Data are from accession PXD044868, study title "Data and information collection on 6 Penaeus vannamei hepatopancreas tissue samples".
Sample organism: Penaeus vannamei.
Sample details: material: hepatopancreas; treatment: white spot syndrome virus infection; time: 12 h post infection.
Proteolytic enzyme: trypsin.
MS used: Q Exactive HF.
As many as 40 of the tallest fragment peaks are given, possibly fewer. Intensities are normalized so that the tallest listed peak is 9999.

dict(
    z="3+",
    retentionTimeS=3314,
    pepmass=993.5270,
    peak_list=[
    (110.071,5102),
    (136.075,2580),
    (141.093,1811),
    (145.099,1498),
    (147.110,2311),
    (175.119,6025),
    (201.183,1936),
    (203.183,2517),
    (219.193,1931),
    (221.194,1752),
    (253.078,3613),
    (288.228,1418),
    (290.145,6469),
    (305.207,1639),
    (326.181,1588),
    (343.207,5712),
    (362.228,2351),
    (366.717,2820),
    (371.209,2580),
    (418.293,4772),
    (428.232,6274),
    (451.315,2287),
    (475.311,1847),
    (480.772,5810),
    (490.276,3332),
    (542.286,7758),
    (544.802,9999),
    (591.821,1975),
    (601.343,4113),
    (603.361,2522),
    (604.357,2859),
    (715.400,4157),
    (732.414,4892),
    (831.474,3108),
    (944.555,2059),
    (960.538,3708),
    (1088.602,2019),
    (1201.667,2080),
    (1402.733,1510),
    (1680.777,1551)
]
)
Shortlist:
1. [+304.2054]-RGVDLDQLLDM[+15.9949]SNEQLVELFPAR - 0.99
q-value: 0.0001 | From protein: 40S ribosomal protein S15 (C7M84_008575, A0A3R7PII3) | Observed mass: 2977.559 Da
Peak assignments:
m/z 175.119: y1
m/z 343.207: y3
m/z 490.276: y4
m/z 603.361: y5
m/z 831.474: y7
m/z 944.555: y8
m/z 1402.733: y12
m/z 366.717: b4++
m/z 960.538: b6
m/z 480.772: b6++
m/z 1088.602: b7
m/z 544.802: b7++
m/z 1201.667: b8
m/z 601.343: b8++
m/z 715.400: b10++
m/z 326.181: y3-NH3